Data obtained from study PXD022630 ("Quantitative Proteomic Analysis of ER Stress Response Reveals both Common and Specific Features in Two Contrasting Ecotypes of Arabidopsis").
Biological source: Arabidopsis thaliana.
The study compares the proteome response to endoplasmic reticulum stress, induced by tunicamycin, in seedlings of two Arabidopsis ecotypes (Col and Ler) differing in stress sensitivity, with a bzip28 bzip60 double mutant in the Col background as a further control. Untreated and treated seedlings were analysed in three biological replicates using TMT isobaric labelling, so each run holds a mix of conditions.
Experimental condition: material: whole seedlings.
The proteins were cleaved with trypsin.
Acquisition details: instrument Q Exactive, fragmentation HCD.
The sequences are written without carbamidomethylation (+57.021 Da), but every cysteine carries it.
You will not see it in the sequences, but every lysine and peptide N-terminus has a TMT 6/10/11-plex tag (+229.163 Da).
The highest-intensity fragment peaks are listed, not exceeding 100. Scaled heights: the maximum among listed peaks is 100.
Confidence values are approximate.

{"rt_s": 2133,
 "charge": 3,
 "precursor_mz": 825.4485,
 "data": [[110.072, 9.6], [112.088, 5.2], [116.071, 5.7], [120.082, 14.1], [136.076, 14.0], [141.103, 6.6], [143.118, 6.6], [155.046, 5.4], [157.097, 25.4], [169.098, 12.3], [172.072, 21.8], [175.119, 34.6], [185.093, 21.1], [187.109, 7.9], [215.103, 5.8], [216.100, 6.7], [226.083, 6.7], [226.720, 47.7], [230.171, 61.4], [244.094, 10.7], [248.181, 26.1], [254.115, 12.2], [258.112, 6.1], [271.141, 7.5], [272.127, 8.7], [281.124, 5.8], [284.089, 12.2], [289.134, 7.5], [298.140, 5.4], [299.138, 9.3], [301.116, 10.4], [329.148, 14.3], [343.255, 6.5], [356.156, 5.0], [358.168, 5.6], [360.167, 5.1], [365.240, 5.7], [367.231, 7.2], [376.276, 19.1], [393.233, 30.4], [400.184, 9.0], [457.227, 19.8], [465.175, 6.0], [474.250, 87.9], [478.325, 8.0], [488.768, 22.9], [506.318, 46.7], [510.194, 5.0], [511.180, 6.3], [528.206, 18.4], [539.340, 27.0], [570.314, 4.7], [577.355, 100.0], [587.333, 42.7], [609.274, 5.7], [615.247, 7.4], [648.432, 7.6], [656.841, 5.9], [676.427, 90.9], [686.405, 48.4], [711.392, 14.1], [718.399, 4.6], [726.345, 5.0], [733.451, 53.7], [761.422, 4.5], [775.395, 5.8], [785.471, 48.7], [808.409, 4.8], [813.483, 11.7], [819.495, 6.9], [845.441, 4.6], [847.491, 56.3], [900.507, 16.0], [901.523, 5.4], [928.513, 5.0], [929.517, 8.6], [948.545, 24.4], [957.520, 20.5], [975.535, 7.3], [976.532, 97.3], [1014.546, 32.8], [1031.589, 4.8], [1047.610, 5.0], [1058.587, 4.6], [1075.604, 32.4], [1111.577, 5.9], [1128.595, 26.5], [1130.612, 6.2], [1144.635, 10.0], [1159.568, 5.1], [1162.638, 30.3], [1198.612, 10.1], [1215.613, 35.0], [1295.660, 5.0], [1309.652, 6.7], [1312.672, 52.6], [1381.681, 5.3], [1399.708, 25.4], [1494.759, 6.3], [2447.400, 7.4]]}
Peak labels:
112.088: imm(R-NH3)
136.076: imm(Y)
141.103: PA-CO internal
157.097: VG internal
169.098: PA internal
172.072: GN internal
175.119: y1
185.093: SP internal
187.109: VS internal
215.103: DV internal
216.100: NE-CO internal
226.083: NE-H2O internal
230.171: tag ion
244.094: NE internal
254.115: SPS-H2O internal
271.141: VGN internal
272.127: SPS internal
281.124: PSN-H2O internal
289.134: y2-NH3
299.138: PSN internal
301.116: GNE internal
329.148: GGDV internal
356.156: PSNG internal
360.167: y3-NH3
365.240: a1
393.233: b1
400.184: VGNE internal
457.227: y4-NH3
474.250: y4
478.325: a2
506.318: b2
528.206: PSNGGD internal
570.314: y5-NH3
577.355: b3
587.333: y5
648.432: a4
656.841: y13^2
676.427: b4
686.405: y6
733.451: b5
785.471: y7
819.495: a6
847.491: b6
900.507: y8
901.523: y8 13C
948.545: a7
957.520: y9
976.532: b7
1014.546: y10
1047.610: a8
1058.587: b8-NH3
1075.604: b8
1111.577: y11-NH3
1128.595: y11
1144.635: b9-H2O
1162.638: b9
1215.613: y12
1295.660: y13-NH3
1312.672: y13
1381.681: y14-H2O
1399.708: y14
Call: YIAVGNEVSPSNGGDVVLPAMR, probability 0.99
Modified residues: only the fixed ones
Molecular formula: C105[13C]4H177N28[15N]O34S
Calculated monoisotopic mass: 2473.2838 Da
Matched intensity: 79%
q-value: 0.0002
Neutral mass: 2473.324 Da
Order not fixed by the main ion series: P19-M21